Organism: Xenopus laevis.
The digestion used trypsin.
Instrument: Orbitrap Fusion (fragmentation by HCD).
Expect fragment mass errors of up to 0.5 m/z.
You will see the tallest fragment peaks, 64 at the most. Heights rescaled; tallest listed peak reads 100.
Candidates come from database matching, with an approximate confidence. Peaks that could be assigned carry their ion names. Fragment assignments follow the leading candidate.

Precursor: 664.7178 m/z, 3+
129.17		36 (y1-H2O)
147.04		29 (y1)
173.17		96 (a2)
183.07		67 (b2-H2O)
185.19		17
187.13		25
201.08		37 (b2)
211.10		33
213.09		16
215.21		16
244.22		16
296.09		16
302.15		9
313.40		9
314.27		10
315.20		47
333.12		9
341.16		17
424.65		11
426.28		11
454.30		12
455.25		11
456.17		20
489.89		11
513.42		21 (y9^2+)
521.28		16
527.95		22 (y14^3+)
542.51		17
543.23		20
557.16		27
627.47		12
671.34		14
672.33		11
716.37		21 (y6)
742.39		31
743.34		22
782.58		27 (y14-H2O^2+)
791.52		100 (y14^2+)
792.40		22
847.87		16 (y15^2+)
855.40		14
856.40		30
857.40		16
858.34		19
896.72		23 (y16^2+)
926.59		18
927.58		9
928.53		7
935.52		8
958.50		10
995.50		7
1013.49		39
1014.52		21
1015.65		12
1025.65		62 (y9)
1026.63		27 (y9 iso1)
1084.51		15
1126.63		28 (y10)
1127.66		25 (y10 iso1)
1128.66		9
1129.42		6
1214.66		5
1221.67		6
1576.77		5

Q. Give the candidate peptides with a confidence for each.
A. SLPLPDDKTPLVNQITLK (secure, 99%)